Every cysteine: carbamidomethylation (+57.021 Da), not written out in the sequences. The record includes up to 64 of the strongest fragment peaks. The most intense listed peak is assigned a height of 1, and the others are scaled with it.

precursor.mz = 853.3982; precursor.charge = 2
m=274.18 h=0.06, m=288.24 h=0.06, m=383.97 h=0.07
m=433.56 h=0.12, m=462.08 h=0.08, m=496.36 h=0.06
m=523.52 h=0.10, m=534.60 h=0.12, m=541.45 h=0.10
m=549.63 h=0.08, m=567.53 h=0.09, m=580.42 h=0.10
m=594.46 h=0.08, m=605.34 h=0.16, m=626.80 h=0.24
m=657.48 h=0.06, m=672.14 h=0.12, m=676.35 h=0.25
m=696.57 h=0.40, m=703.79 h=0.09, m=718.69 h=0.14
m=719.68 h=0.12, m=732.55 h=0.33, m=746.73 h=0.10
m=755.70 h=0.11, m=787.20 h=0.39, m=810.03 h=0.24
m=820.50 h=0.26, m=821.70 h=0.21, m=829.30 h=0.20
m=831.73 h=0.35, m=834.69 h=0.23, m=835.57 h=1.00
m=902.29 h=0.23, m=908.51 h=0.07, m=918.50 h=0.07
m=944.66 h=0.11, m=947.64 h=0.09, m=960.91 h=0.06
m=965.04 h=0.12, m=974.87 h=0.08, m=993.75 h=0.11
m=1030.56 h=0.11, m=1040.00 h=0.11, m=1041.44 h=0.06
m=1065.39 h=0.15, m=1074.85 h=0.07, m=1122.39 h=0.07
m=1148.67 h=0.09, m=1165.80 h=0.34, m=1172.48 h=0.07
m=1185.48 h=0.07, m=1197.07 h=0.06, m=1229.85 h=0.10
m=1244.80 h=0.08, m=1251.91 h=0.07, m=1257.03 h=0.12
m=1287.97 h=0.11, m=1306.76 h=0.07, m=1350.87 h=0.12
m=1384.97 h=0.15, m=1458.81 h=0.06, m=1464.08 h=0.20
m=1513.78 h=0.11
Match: (ac)-LSLGQGDSTEAATEER, good
Mods: acetylation on the N-terminus
Chemical formula: C68H112N20O31
Intensity explained: 27%
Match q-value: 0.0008
Source protein: Protein FAM83H (FAM83H, Q6ZRV2)
Species: Homo sapiens
Residues whose order the peaks leave open: L1-S2, G4-Q5, G6-D7, S8-E10, E14-R16
Fragment annotation: 433.56 is y3, 534.60 is y4, 605.34 is y5, 993.75 is y9, 1165.80 is y11, 1350.87 is y13, 1464.08 is y14, 732.55 is y14^2+, 541.45 is b5, 1030.56 is b10, 1148.67 is y11-NH3, 523.52 is b5-H2O, 580.42 is b6-H2O, 696.57 is b7-NH3, 1384.97 is b14-H2O

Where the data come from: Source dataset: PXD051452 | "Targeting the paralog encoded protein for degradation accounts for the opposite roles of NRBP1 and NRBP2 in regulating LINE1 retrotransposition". The material is from Homo sapiens. Sample conditions: strain: MCF-7; material: cells; extract: immunoprecipitate, in-gel trypsin digest. Proteolysis: trypsin. Fragments were measured at unit resolution, so match them within 0.5 m/z.